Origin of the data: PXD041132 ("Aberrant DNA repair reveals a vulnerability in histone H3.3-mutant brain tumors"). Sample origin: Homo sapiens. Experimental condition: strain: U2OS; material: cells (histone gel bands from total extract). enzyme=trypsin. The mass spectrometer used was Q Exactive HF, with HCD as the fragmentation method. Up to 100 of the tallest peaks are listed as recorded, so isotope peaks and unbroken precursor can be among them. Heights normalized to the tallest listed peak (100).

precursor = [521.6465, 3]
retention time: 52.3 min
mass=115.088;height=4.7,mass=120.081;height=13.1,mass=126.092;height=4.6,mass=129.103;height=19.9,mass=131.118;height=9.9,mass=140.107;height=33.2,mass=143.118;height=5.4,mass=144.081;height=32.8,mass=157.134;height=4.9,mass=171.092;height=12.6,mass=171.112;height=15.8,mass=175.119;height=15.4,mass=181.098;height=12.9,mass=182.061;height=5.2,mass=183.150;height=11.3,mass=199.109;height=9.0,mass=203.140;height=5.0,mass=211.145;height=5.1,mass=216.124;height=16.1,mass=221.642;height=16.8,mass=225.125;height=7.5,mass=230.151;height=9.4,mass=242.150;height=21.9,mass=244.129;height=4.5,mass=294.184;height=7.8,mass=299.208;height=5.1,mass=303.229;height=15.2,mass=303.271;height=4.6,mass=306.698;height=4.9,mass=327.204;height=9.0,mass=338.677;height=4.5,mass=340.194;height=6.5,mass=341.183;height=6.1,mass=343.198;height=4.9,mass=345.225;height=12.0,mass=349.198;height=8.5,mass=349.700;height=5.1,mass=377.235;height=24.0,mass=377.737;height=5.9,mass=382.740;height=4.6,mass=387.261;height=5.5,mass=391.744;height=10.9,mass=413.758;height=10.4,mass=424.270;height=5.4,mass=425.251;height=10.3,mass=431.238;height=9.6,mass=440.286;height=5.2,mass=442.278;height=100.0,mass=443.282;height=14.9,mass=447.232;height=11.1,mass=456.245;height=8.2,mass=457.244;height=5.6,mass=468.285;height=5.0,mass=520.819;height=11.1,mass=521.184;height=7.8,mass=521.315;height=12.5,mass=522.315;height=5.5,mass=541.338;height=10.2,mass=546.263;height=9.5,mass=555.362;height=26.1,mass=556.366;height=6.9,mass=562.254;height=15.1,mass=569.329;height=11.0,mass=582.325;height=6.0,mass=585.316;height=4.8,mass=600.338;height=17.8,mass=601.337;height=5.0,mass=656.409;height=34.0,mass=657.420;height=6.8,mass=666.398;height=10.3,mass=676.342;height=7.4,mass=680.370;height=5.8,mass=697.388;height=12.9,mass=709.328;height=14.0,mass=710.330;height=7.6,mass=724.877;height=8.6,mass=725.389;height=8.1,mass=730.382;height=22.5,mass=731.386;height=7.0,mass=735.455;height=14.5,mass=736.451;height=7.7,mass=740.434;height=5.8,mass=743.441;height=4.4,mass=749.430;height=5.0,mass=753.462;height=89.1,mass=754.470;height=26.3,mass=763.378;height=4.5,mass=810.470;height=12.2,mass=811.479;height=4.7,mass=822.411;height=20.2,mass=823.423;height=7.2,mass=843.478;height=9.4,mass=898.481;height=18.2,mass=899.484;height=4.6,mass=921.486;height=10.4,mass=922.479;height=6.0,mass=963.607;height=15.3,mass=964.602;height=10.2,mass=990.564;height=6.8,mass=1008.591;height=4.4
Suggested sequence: IQTKEPLPTLPLGR (99%)
Modifications: none
Chemical formula: C71H123N19O20
Error: -1.0 ppm
Explained intensity: 51%
Protein's organism: Homo sapiens
Order not shown by the fragments: I1-Q2, K4-E5
Fragment matches:
- y_4, 442.278
- y_7, 753.462
- y_6, 656.409
- y_7 iso1, 754.470
- y_5, 555.362
- y_7++, 377.235
- b_2, 242.150
- b_5, 600.338
- y_4++, 221.642
- y_1, 175.119
- y_9, 963.607
- y_4 iso1, 443.282
- y_7-H2O, 735.455
- PT-H2O internal, 181.098
- b_6, 697.388
- b_7, 810.470
- y_3, 345.225
- PL-CO internal, 183.150
- b_12++, 666.398
- y_4-NH3, 425.251
- y_9 iso1, 964.602
- TK internal, 230.151
- PT internal, 199.109
- b_6++, 349.198
- TKEP internal, 456.245
- b_2-NH3, 225.125
- y_5 iso1, 556.366
- b_9-H2O, 990.564
- b_6-H2O++, 340.194
- b_5-H2O, 582.325
- y_7++ iso1, 377.737
- y_4-H2O, 424.270
- PL internal, 211.145
- b_6++ iso1, 349.700
- KEPL internal, 468.285
- b_5 iso1, 601.337
- b_3, 343.198
- b_7 iso1, 811.479
Further peaks fit a co-eluting peptide: LGLNDKVLFDNTGR [z=3] - b_2 171.112, y_4 447.232, y_6 709.328, b_7 740.434, y_7 822.411, y_8 921.486